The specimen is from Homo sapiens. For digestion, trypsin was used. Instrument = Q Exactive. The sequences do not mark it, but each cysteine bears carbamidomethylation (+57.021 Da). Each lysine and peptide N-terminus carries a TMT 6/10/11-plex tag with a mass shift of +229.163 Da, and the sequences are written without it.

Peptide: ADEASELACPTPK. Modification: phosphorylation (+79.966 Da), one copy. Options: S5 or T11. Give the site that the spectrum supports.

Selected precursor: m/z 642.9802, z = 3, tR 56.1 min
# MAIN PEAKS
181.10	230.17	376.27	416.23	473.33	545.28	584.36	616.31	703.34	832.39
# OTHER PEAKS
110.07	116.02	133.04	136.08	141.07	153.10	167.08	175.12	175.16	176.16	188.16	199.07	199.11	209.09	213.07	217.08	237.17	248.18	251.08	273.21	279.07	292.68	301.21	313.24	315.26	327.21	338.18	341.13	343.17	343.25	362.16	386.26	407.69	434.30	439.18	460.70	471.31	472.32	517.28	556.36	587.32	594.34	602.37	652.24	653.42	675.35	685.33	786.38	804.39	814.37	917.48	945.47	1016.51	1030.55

The modification is located at T11, i.e. ADEASELACPT(+79.97)PK. ion(s): b_5 at 703.34, b_6 at 832.39 and b_7 at 945.47 | fits: T11 | does not fit: S5.

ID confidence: 99%
What each peak is: immonium C(cam) (133.04); int SE-H2O (199.07); int SE (217.08); cleaved tag (230.17); y_2 2+ (237.17); int PT(+79.97)-CO (251.08); a_1 (273.21); int PT(+79.97) (279.07); b_1 (301.21); y_4-H3PO4 2+ (327.21); y_1 (376.27); b_2 (416.23); y_2 (473.33); a_3 (517.28); b_3 (545.28); y_3-H3PO4 (556.36); b_4 (616.31); y_4-H3PO4 (653.42); a_5 (675.35); b_5-H2O (685.33); b_5 (703.34); a_6 (804.39); b_6-H2O (814.37); b_6 (832.39); a_7 (917.48); b_7 (945.47); b_8 (1016.51)